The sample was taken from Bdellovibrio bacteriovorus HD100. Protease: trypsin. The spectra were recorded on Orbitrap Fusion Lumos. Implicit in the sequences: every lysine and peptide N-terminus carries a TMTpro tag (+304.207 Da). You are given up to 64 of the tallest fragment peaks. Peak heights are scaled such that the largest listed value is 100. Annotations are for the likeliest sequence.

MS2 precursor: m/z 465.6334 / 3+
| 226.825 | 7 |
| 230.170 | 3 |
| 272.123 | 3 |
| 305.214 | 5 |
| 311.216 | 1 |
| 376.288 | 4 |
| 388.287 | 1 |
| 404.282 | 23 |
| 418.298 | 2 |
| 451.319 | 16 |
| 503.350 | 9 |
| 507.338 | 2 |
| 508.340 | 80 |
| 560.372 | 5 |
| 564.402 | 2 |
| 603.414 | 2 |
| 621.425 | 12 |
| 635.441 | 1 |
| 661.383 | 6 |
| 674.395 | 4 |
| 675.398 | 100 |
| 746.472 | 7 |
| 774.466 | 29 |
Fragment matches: y1 451.319, y2 508.340, y3 621.425, y3++ 311.216, b1 404.282, b2 503.350, b3 560.372, b4 675.398, b5 774.466, y3-H2O 603.414, a1 376.288, a5 746.472, int. VGD 272.123, cleaved tag 305.214
Sequence: VVGDVIGK
P(correct): 0.99
Modifications: only the fixed ones
Matched intensity: 91%
Cleavages seen: 7 of 7
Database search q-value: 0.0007
Protein match: DNA gyrase subunit A (gyrA, Q6MRR7)
Residues: 71-78
Precursor neutral mass: 1393.878 Da